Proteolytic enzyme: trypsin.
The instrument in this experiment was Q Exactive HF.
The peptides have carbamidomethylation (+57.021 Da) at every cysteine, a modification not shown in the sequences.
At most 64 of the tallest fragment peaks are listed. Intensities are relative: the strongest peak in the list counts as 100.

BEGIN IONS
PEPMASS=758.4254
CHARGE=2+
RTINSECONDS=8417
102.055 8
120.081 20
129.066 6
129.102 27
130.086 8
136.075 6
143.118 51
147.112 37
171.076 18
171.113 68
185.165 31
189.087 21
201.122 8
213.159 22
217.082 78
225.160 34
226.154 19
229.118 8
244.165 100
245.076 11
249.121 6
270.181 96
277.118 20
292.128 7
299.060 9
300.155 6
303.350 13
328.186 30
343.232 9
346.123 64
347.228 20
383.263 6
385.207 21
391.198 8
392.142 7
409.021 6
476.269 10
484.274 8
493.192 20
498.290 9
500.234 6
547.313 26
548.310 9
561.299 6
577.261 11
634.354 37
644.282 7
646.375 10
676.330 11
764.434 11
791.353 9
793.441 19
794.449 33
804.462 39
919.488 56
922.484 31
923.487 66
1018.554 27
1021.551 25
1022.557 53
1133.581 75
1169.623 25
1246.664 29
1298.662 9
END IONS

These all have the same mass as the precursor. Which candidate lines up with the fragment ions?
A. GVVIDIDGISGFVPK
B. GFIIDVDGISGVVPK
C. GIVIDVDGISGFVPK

C = GIVIDVDGISGFVPK.

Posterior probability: 99%
Peak labels: y2 244.165, b3 270.181, y11 1133.581, b2 171.113, y9 919.488, a2 143.118, y8 804.462, y1 147.112, y6 634.354, internal-IV-CO 185.165, internal-VID 328.186, y12 1246.664, y1-H2O 129.102, y10 1018.554, internal-IV 213.159, internal-VDGI 385.207, immonium F 120.081, y2-H2O 226.154, y3 343.232, b5 498.290, internal-ID 229.118, internal-IS 201.122, y1-NH3 130.086, internal-SGFV 391.198, internal-SGF 292.128, b4 383.263